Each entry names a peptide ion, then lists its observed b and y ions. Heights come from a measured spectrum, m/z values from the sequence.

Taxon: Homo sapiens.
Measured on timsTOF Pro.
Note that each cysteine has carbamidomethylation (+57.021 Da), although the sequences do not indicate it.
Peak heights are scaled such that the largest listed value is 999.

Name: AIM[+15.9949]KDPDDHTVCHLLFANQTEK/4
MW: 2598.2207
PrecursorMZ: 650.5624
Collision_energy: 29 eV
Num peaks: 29
276.155 524 y2
332.164 332 b3
377.203 266 y3
460.259 348 b4
475.751 336 y8++
505.262 282 y4
520.229 475 b9++
570.753 229 b10++
575.286 999 b5
600.822 565 y10++
619.305 753 y5
620.287 242 b11++
680.838 147 y11++
690.342 442 y6
700.303 491 b12++
768.832 528 b13++
780.896 393 y13++
787.365 221 b7
825.374 454 b14++
837.410 614 y7
849.425 418 y14++
881.916 279 b15++
902.392 184 b8
950.494 696 y8
990.969 242 b17++
1012.978 311 y17++
1047.990 180 b18++
1063.578 192 y9
1239.567 106 b11

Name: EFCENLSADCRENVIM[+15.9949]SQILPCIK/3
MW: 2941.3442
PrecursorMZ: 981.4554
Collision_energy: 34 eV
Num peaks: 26
437.149 195 b3
517.280 999 y4
553.291 380 y9++
566.192 365 b4
609.833 527 y10++
630.364 361 y5
680.234 144 b5
743.448 236 y6
793.319 214 b6
813.320 33 b13++
858.960 413 y14++
862.854 383 b14++
880.351 33 b7
938.976 232 y15++
958.539 254 y8
996.489 159 y16++
1032.008 505 y17++
1036.430 199 b17++
1066.415 162 b9
1075.524 424 y18++
1105.574 155 y9
1189.087 258 y20++
1213.543 446 b20++
1218.658 317 y10
1333.624 280 y22++
1431.770 184 y12

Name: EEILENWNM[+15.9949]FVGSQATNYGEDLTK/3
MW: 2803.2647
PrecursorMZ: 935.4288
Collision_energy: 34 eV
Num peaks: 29
248.160 999 y2
259.092 293 b2
361.245 263 y3
372.177 298 b3
476.271 552 y4
485.261 298 b4
556.267 457 y10++
605.314 313 y5
614.303 477 b5
662.336 567 y6
663.812 378 y12++
692.323 641 y13++
728.346 313 b6
815.391 631 y15++
825.399 855 y7
888.909 482 y16++
914.425 373 b7
939.442 224 y8
945.931 408 y17++
1038.970 353 y18++
1040.490 363 y9
1095.992 517 y19++
1111.527 363 y10
1160.513 527 y20++
1175.504 169 b9
1239.585 45 y11
1322.572 164 b10
1383.639 308 y13
1482.707 398 y14

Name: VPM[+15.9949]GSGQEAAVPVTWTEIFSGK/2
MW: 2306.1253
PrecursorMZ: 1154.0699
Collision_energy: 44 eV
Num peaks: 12
344.164 669 b3
438.235 580 y4
551.319 562 y5
673.297 687 b7
781.409 999 y7
802.340 170 b8
873.377 339 b9
944.414 562 b10
967.488 580 y8
1043.483 482 b11
1239.604 410 b13
1264.657 740 y11